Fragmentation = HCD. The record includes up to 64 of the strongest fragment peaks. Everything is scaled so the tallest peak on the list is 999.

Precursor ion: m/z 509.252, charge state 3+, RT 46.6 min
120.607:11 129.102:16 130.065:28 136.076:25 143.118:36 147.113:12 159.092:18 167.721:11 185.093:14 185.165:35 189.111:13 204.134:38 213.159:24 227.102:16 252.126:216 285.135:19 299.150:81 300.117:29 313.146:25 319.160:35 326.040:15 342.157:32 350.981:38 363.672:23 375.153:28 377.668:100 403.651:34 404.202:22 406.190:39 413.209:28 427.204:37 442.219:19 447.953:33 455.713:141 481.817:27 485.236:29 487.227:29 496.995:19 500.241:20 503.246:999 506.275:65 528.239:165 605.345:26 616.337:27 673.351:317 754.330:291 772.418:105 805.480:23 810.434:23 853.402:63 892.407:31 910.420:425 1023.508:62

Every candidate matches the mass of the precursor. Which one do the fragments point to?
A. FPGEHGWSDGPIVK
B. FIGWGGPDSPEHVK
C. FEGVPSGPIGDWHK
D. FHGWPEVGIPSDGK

It's D: FHGWPEVGIPSDGK. Totals of matched b and y ions: 1 for A, 1 for B, 1 for C and 20 for D.

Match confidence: 0.99
Fragment assignments:
y1-H2O	129.102
y1	147.113
immonium W	159.092
internal PS	185.093
y2	204.134
internal PE	227.102
y5(2+)	252.126
b2	285.135
internal PSD	300.117
b5(2+)	313.146
y3	319.160
b3	342.157
b6(2+)	377.668
y4	406.190
b7(2+)	427.204
b8(2+)	455.713
y5-H2O	485.236
a4	500.241
y5	503.246
b4	528.239
y6	616.337
y7	673.351
b6	754.330
y8	772.418
b7	853.402
b8-H2O	892.407
b8	910.420
b9	1023.508